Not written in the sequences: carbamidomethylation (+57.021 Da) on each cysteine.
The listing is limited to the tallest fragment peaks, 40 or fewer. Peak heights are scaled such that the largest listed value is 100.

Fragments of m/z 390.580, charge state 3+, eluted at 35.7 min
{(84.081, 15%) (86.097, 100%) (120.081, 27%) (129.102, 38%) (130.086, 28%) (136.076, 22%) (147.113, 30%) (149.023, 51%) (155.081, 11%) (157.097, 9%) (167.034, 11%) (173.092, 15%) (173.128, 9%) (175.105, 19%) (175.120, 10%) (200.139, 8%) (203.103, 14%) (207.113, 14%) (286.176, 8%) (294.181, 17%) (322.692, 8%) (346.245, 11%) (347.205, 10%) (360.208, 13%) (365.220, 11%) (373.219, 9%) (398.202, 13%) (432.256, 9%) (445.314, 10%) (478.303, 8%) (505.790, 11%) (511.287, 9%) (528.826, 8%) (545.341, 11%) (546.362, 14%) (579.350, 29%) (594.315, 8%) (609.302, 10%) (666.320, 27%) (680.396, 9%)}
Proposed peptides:
1) IPGTAALTVAKK [0.99]
Modified residues: none
Elemental formula: C53H96N14O15
Theoretical neutral mass: 1168.7180 Da
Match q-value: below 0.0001
From protein: Uncharacterized protein (Esi_0073_0139, D7G6E5)
Peaks accounted for: [(84.081, "K-NH3 immonium"), (86.097, "L/I immonium"), (129.102, "y1-H2O"), (130.086, "y1-NH3"), (147.113, "y1"), (286.176, "internal ALT"), (346.245, "y3"), (398.202, "internal PGTAA"), (445.314, "y4"), (511.287, "b6"), (528.826, "y11^2"), (546.362, "y5")]

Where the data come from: Taxonomy: Ectocarpus siliculosus. The proteins underwent trypsin digestion. Fragmentation was carried out by HCD, with Q Exactive HF-X as the instrument.